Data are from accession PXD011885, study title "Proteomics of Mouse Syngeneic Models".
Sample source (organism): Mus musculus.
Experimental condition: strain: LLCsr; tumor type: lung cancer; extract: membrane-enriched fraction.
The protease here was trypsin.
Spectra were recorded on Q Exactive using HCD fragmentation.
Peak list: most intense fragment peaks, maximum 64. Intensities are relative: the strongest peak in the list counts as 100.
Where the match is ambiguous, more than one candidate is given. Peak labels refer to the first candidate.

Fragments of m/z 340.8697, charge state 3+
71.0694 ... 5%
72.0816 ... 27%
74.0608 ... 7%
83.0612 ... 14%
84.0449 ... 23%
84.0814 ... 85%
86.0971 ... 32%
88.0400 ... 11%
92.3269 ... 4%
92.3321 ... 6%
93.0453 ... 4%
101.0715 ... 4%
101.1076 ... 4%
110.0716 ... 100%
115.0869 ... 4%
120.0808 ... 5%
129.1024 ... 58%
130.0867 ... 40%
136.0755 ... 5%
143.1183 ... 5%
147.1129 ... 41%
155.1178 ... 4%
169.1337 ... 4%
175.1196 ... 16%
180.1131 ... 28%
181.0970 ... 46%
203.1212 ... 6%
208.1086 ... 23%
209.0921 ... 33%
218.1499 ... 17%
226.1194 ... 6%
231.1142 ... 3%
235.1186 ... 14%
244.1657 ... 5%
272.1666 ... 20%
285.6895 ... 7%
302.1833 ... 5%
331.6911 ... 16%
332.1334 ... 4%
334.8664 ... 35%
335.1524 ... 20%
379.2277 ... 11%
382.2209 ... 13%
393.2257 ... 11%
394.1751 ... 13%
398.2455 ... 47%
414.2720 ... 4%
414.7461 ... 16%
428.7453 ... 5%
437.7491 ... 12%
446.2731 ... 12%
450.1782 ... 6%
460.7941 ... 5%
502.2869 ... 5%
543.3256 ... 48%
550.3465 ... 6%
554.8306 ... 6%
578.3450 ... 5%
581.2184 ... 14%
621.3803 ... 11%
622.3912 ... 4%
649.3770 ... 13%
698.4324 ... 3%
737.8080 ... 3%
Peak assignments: 147.1129 y1 | 74.0608 y1(2+) | 218.1499 y2 | 414.2720 y4 | 285.6895 y5(2+) | 698.4324 y6 | 398.2455 y7(2+) | 226.1194 b2 | 437.7491 b8(2+) | 129.1024 y1-H2O | 130.0867 y1-NH3 | 208.1086 b2-H2O | 209.0921 b2-NH3 | 393.2257 b7-H2O(2+) | 428.7453 b8-H2O(2+) | 101.0715 a1 | 334.8664 precursor-H2O(3+) | 382.2209 int. PQR | 578.3450 int. PQRPV | 649.3770 int. PQRPVA | 72.0816 imm V | 84.0449 imm Q-NH3 | 84.0814 imm K-NH3 | 101.1076 imm K
Rank 1: QPPQRPVAK
P(correct): 99%
Runners-up: none
Elemental formula: C45H77N15O12
Precursor error: -0.3 ppm
Explained intensity: 49%
Protein: Coiled-coil domain-containing protein 86 (Ccdc86, Q9JJ89)
Species: Mus musculus
Measured neutral mass: 1019.587 Da